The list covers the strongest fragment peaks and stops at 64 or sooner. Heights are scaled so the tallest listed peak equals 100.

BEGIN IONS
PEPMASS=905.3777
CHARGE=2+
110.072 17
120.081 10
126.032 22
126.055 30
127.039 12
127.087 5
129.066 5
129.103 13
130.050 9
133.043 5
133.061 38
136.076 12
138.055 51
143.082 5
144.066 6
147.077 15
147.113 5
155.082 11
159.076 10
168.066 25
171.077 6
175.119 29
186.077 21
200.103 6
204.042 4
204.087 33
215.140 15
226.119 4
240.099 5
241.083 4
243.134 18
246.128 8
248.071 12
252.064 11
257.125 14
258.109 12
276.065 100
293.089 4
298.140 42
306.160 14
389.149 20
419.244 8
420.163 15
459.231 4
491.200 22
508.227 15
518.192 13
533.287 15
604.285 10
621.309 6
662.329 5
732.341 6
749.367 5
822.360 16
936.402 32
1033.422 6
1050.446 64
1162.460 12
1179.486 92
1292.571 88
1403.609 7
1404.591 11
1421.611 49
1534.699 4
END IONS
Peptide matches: {"DC(cam)IELENNC(cam)ENLMR": "near certain"}
Mods: carbamidomethylation on C2 and carbamidomethylation on C9 | Calculated monoisotopic mass: 1808.7492 Da | Intensity explained: 53% | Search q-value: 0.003 | Order not shown by the fragments: D1-C2
Fragment ions:
* 133.043 = Imm-C(cam)
* 175.119 = y1
* 215.140 = internal-IE-CO
* 243.134 = internal-IE
* 248.071 = a2
* 276.065 = b2
* 306.160 = y2
* 389.149 = b3
* 419.244 = y3
* 518.192 = b4
* 533.287 = y4
* 662.329 = y5
* 822.360 = y6
* 936.402 = y7
* 1033.422 = y8-NH3
* 1050.446 = y8
* 1162.460 = y9-NH3
* 1179.486 = y9
* 1292.571 = y10
* 1403.609 = y11-H2O
* 1404.591 = y11-NH3
* 1421.611 = y11
* 1534.699 = y12

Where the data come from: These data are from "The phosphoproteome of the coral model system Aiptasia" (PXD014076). Sample origin: Exaiptasia diaphana. The sample: material: whole anemones; extract: TiO2 phosphopeptide enrichment after high pH fractionation. The protease used was trypsin. Where isotope peaks gave a fragment's charge, it was converted to its singly charged m/z.